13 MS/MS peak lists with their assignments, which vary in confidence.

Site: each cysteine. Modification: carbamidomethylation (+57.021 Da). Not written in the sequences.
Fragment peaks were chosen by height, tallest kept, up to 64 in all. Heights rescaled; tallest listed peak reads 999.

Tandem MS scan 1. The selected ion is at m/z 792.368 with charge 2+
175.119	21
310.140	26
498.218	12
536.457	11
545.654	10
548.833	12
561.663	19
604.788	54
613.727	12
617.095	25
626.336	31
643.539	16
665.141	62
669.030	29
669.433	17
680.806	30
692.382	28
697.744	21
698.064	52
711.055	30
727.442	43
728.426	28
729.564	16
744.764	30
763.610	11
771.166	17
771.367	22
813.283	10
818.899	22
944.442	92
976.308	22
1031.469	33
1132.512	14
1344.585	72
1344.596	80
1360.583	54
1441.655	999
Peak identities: y1 (175.119); y9 (944.442); y10 (1031.469); y11 (1132.512); y13 (1344.596); y14 (1441.655); int. PPD (310.140); int. PPDTS (498.218)
ID: AAPPDTSPQEATGGER (confidence 90%)
PTMs: none; Chemical formula: C64H102N20O27; Share of listed intensity explained: 61%; Precursor neutral mass: 1582.721 Da

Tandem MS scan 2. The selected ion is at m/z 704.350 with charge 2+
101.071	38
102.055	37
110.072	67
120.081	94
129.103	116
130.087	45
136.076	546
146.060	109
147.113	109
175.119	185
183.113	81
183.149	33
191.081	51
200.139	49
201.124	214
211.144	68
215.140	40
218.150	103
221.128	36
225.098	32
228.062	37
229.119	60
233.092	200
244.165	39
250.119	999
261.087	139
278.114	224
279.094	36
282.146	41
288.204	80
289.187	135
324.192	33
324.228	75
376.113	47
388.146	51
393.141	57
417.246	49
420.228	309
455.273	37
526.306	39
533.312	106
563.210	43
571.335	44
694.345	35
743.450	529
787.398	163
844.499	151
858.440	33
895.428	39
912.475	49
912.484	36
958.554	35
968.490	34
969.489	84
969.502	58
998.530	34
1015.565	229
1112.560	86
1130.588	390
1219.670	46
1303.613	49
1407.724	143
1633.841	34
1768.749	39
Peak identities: y1 (147.113); y2 (218.150); y3 (289.187); y4 (420.228); y5 (533.312); y7 (743.450); y8 (844.499); y10 (1015.565); y11 (1130.588); b2 (278.114); b3 (393.141); y1-H2O (129.103); y1-NH3 (130.087); y2-H2O (200.139); y2-NH3 (201.124); y10-NH3 (998.530); b2-NH3 (261.087); b3-NH3 (376.113); a2 (250.119); int. PL-CO (183.149); int. PL (211.144); int. PLI (324.228); int. DGNT (388.146); int. PLIM (455.273); int. PLIMA (526.306); immonium Y (136.076)
ID: NYDGNTPLIMAAK (confidence 99%)
PTMs: none; Chemical formula: C61H98N16O20S; Share of listed intensity explained: 67%; Precursor neutral mass: 1406.685 Da

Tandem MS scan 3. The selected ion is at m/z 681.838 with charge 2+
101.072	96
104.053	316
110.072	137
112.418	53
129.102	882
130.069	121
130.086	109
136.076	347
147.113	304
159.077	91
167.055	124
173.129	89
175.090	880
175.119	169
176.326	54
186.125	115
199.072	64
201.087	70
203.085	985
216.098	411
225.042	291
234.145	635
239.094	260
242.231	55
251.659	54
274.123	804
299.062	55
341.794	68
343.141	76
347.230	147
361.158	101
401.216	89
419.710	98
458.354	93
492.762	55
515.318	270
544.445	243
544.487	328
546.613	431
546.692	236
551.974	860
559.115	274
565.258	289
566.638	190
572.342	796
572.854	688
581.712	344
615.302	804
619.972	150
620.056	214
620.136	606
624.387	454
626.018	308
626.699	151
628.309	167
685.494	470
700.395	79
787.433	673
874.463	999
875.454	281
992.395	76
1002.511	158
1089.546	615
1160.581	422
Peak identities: y1 (147.113); y2 (234.145); y3 (347.230); y5 (515.318); y6 (572.342); y7 (700.395); y8 (787.433); y9 (874.463); y11 (1089.546); y12 (1160.581); b2 (203.085); b3 (274.123); b4 (361.158); y1-H2O (129.102); y1-NH3 (130.086); y10-H2O^2 (492.762); b4-H2O (343.141); a2 (175.090); int. AS (159.077); int. SQ (216.098); immonium Q (101.072); immonium M (104.053)
ID: MAASQSSQGPALSK (confidence 99%)
PTMs: none; Chemical formula: C55H95N17O21S; Share of listed intensity explained: 49%; Precursor neutral mass: 1361.661 Da

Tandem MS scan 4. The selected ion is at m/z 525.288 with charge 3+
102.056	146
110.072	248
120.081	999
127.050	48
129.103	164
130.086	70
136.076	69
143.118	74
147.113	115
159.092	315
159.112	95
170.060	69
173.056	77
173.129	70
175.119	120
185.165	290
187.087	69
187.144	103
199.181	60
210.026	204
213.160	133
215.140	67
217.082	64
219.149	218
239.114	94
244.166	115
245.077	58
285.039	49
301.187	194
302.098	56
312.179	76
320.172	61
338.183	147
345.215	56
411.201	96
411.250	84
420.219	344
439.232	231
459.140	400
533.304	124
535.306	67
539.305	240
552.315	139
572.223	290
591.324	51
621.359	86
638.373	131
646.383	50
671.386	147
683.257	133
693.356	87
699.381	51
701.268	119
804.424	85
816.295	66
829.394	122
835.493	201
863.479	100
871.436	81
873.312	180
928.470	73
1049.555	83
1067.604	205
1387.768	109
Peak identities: y1 (175.119); y4 (420.219); y5 (533.304); y6 (646.383); y12 (1387.768); b6 (829.394); b7 (928.470); immonium E (102.056); immonium Y (136.076); immonium W (159.092)
ID: WYRPPEVLLGSTR (confidence 90%)
PTMs: none; Chemical formula: C73H112N20O19; Share of listed intensity explained: 16%; Precursor neutral mass: 1572.842 Da

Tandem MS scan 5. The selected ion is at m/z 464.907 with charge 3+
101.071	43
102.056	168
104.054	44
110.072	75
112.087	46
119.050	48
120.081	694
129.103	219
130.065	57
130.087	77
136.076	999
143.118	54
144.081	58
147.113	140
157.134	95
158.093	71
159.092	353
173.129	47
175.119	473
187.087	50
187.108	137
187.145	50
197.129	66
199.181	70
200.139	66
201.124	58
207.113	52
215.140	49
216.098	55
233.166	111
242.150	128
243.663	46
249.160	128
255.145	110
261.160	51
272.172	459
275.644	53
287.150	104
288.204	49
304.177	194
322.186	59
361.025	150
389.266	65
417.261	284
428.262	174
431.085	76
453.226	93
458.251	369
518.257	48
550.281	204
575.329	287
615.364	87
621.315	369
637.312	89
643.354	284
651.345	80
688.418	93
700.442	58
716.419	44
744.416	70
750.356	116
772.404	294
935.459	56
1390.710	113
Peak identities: y1 (175.119); y2 (272.172); y3 (458.251); y4 (621.315); y5 (750.356); b2 (304.177); b3 (417.261); b5 (643.354); b5^2 (322.186); b6 (772.404); b7 (935.459); y1-NH3 (158.093); y2-NH3 (255.145); b2-NH3 (287.150); b2-NH3^2 (144.081); a3 (389.266); a5 (615.364); immonium E (102.056); immonium R-NH3 (112.087); immonium F (120.081); immonium Y (136.076); immonium W (159.092)
ID: FRIPEEYWPR (confidence 99%)
PTMs: none; Chemical formula: C67H93N17O16; Share of listed intensity explained: 61%; Precursor neutral mass: 1391.699 Da

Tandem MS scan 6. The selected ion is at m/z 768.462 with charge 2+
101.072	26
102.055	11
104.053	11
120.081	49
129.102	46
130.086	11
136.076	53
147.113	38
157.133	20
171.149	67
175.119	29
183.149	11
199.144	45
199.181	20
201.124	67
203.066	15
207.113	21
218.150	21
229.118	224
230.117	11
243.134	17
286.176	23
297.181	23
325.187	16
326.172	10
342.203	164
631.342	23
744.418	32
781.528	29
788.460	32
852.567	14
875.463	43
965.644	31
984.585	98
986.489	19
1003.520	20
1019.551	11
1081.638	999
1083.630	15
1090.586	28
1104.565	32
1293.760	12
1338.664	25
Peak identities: y1 (175.119); y8 (788.460); y10 (984.585); y11 (1081.638); b2 (229.118); b3 (342.203); a2 (201.124); int. VV-CO (171.149); int. VV (199.144); int. SVV (286.176)
ID: DLLLPPVGSVVIASR (confidence 90%)
PTMs: none; Chemical formula: C70H122N18O20; Share of listed intensity explained: 70%; Precursor neutral mass: 1534.909 Da

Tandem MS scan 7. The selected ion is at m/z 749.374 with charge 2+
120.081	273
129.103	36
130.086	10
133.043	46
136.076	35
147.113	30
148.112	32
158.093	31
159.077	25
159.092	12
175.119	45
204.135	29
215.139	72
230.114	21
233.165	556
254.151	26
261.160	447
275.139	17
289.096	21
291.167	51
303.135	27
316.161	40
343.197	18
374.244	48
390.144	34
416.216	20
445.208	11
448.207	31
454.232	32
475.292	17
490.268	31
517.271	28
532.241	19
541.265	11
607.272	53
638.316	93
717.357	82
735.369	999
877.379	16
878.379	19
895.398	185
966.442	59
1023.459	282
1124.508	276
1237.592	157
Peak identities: y1 (147.113); y2 (204.135); y3 (291.167); y4 (454.232); y5 (541.265); y6 (638.316); y7 (735.369); y8 (895.398); y8^2 (448.207); y9 (966.442); y10 (1023.459); y11 (1124.508); y12 (1237.592); b2 (261.160); b3 (374.244); b4 (475.292); y1-H2O (129.103); y1-NH3 (130.086); y7-H2O (717.357); y8-NH3 (878.379); a2 (233.165); int. TG (159.077); int. LT (215.139); int. TGA (230.114); int. GAC (289.096); int. LTGA (343.197); int. TGAC (390.144); int. PPSY (445.208); int. PPSYS (532.241); immonium F (120.081); immonium C(cam) (133.043); immonium Y (136.076)
ID: FILTGACPPSYSGK (confidence 99%)
PTMs: only the fixed ones; Chemical formula: C68H104N16O20S; Share of listed intensity explained: 91%; Precursor neutral mass: 1496.733 Da

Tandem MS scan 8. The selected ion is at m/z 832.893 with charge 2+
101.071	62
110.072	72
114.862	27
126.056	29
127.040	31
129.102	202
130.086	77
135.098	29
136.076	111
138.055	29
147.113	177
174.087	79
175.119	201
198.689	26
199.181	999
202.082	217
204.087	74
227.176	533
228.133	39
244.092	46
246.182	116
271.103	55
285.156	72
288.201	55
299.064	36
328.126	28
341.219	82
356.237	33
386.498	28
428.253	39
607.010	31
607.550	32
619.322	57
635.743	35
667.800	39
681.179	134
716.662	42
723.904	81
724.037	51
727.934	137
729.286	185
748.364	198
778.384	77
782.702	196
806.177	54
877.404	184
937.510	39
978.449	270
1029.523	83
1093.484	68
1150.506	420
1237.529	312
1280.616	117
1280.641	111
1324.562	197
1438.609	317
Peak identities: y1 (147.113); y2 (246.182); y5 (619.322); y6 (748.364); y7 (877.404); y8 (978.449); y9 (1093.484); y10 (1150.506); y11 (1237.529); y12 (1324.562); y13 (1438.609); b2 (227.176); b3 (341.219); b4 (428.253); y1-H2O (129.102); y1-NH3 (130.086); a2 (199.181); int. NS-CO (174.087); int. NS (202.082); int. IN (228.133); int. EN (244.092)
ID: LINSSGDTEENCVVK (confidence 99%)
PTMs: only the fixed ones; Chemical formula: C67H113N19O28S; Share of listed intensity explained: 65%; Precursor neutral mass: 1663.771 Da

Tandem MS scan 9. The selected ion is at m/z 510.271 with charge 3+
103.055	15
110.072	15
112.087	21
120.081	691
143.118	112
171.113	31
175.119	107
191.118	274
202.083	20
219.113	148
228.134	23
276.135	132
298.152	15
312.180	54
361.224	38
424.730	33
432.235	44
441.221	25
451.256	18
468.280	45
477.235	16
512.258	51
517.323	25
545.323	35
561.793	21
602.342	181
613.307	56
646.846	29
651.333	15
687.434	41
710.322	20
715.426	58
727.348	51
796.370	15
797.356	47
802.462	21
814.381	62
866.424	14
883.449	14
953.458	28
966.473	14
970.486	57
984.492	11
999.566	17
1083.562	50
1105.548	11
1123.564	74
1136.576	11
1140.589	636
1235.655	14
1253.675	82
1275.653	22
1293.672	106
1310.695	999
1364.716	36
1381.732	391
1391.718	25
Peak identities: nothing assigned
ID: no reliable match
Precursor neutral mass: 1527.791 Da

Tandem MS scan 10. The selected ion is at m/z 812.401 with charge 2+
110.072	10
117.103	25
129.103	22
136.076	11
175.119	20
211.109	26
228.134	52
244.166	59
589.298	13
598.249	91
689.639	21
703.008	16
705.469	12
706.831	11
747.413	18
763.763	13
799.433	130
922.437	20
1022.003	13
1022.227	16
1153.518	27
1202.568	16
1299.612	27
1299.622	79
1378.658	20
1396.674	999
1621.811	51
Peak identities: y2 (244.166); y6 (589.298); y8 (799.433); y12 (1202.568); y13 (1299.622); y14 (1396.674); b2 (228.134); b9 (922.437); y1-H2O (129.103); y14-H2O (1378.658); b2-NH3 (211.109); int. PPSSND (598.249)
ID: VQPPSSNDPLGSSNPK (confidence 90%)
PTMs: none; Chemical formula: C68H110N20O26; Share of listed intensity explained: 84%; Precursor neutral mass: 1622.787 Da

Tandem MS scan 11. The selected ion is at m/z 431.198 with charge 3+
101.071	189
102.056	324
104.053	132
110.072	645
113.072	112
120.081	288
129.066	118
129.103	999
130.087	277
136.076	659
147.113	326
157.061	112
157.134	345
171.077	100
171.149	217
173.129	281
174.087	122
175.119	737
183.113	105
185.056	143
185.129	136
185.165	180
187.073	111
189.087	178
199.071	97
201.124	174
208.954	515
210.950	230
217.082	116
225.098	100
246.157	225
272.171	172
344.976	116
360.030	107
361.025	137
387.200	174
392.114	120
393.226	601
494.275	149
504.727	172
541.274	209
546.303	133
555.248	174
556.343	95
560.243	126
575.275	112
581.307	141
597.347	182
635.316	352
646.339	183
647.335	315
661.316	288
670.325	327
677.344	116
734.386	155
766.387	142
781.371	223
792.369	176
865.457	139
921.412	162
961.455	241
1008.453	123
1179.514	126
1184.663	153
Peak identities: y1 (147.113); y6 (670.325); y8 (961.455); y1-H2O (129.103); y1-NH3 (130.087); y7-NH3 (781.371); b2-NH3 (185.056); a2 (174.087); immonium Q (101.071); immonium E (102.056); immonium M (104.053); immonium H (110.072); immonium Y (136.076)
ID: NSEYQHTPGMK (confidence 90%)
PTMs: none; Chemical formula: C54H82N16O19S; Share of listed intensity explained: 32%; Precursor neutral mass: 1290.572 Da

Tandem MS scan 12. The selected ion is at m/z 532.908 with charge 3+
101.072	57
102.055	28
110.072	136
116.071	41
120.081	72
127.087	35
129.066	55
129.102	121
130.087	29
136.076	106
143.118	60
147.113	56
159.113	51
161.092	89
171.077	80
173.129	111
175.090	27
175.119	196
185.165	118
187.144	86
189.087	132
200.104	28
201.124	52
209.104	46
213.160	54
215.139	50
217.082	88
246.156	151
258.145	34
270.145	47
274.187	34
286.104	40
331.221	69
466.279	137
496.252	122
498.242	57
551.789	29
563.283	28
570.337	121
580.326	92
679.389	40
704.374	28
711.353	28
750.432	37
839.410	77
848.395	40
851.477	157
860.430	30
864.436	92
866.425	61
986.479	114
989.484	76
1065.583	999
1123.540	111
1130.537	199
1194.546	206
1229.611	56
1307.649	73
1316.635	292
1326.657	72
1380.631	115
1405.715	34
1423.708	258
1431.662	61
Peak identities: y1 (175.119); y2 (331.221); y9 (1194.546); y11 (1380.631); b2 (217.082); y9-CH4SO (1130.537); y10-CH4SO (1229.611); y11-CH4SO (1316.635); y12-CH4SO (1431.662); b3-H2O (286.104); a2 (189.087); immonium Q (101.072); immonium E (102.055)
ID: TDSVGQWTEM(ox)DRR (confidence 90%)
PTMs: oxidation on M10; Chemical formula: C64H101N21O25S; Share of listed intensity explained: 25%; Precursor neutral mass: 1595.702 Da

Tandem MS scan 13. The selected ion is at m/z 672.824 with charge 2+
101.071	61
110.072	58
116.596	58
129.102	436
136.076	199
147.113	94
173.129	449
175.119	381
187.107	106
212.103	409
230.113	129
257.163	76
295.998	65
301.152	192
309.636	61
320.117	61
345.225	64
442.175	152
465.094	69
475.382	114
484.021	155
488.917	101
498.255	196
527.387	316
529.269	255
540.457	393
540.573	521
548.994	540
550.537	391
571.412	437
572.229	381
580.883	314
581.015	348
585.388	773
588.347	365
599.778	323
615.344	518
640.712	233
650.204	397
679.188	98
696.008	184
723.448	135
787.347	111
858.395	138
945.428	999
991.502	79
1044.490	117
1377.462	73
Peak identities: y1 (175.119); y5 (529.269); y7 (787.347); y8 (858.395); y9 (945.428); y10 (1044.490); b3 (230.113); b4 (301.152); b3-H2O (212.103)
ID: ASAAVSAEEPDAAR (confidence 99%)
PTMs: none; Chemical formula: C54H89N17O23; Share of listed intensity explained: 23%; Precursor neutral mass: 1343.633 Da

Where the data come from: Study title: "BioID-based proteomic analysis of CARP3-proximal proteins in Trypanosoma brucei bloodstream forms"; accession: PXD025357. Source organism: Trypanosoma brucei. Cleavage enzyme: trypsin. Mass spectrometer used: Q Exactive. These are deconvoluted peaks, so an ion of higher charge, the precursor included, can appear at its 1+ m/z.